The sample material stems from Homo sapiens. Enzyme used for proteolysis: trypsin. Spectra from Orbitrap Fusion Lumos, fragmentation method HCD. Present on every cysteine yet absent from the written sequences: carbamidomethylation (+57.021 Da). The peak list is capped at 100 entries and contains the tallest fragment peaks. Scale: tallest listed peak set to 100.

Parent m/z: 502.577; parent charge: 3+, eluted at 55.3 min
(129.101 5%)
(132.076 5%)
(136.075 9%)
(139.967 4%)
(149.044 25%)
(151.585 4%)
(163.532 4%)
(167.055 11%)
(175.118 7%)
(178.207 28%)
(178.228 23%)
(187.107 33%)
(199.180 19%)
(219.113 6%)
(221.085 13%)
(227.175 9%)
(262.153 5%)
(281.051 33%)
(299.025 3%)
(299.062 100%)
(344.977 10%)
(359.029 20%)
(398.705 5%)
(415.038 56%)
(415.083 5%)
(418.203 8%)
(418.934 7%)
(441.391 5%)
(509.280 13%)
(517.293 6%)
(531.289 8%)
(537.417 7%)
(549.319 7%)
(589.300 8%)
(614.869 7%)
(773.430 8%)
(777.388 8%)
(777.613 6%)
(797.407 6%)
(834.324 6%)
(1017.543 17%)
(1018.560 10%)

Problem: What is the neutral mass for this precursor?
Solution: 1504.709 Da, which is the difference m/z − 1.00728 multiplied by 3.

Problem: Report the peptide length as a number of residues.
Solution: The peptide is 11 residues long.

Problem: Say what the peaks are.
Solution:
175.118: y1
187.107: a2
418.203: y3
509.280: y7(2+)
531.289: y4
589.300: y8(2+)
773.430: y5
1017.543: y7

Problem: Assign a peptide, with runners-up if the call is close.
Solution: DVNCPFK[+114.0429]IQDR [0.99]